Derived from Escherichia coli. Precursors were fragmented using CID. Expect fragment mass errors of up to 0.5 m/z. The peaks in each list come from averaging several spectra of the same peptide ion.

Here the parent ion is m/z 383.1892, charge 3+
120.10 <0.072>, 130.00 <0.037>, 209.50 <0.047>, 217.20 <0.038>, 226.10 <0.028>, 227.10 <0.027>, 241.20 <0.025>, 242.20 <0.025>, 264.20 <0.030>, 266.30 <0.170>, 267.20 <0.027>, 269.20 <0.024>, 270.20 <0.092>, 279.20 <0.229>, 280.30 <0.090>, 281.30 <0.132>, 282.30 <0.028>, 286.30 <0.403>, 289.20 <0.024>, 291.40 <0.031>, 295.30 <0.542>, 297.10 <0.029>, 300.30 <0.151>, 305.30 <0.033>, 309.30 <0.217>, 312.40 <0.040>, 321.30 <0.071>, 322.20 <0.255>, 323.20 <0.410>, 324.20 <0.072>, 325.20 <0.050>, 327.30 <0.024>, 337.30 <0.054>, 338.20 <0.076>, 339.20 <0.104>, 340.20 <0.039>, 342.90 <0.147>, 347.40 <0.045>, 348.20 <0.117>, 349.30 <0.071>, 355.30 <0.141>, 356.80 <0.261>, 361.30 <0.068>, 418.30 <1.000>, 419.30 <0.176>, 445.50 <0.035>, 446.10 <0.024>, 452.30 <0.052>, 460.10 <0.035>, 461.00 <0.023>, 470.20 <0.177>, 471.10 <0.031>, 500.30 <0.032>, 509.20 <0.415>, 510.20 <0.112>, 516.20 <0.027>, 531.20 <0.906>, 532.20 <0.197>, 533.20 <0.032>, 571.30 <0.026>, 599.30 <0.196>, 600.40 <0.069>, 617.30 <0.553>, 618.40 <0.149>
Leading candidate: EENPFLGWR (0.98)
Monoisotopic mass: 1146.5458 Da
Bond coverage: 4 of 8
Order not shown by the fragments: E1-P4, W8-R9
Explained peaks:
120.10 <0.072> Imm-F, 130.00 <0.037> ?, 209.50 <0.047> ?, 217.20 <0.038> ?, 226.10 <0.028> ?, 227.10 <0.027> ?, 241.20 <0.025> ?, 242.20 <0.025> ?, 264.20 <0.030> ?, 266.30 <0.170> y4++, 267.20 <0.027> ?, 269.20 <0.024> ?, 270.20 <0.092> ?, 279.20 <0.229> ?, 280.30 <0.090> ?, 281.30 <0.132> ?, 282.30 <0.028> ?, 286.30 <0.403> ?, 289.20 <0.024> ?, 291.40 <0.031> ?, 295.30 <0.542> ?, 297.10 <0.029> ?, 300.30 <0.151> b5-H2O++, 305.30 <0.033> ?, 309.30 <0.217> b5++, 312.40 <0.040> ?, 321.30 <0.071> ?, 322.20 <0.255> ?, 323.20 <0.410> ?, 324.20 <0.072> ?, 325.20 <0.050> ?, 327.30 <0.024> ?, 337.30 <0.054> ?, 338.20 <0.076> ?, 339.20 <0.104> ?, 340.20 <0.039> ?, 342.90 <0.147> ?, 347.40 <0.045> ?, 348.20 <0.117> ?, 349.30 <0.071> ?, 355.30 <0.141> ?, 356.80 <0.261> b6-H2O++, 361.30 <0.068> y2, 418.30 <1.000> y3, 419.30 <0.176> y3 isotope, 445.50 <0.035> ?, 446.10 <0.024> ?, 452.30 <0.052> ?, 460.10 <0.035> ?, 461.00 <0.023> ?, 470.20 <0.177> b4, 471.10 <0.031> b4 isotope, 500.30 <0.032> ?, 509.20 <0.415> ?, 510.20 <0.112> ?, 516.20 <0.027> ?, 531.20 <0.906> y4, 532.20 <0.197> y4 isotope, 533.20 <0.032> ?, 571.30 <0.026> ?, 599.30 <0.196> b5-H2O, 600.40 <0.069> b5-H2O isotope, 617.30 <0.553> b5, 618.40 <0.149> b5 isotope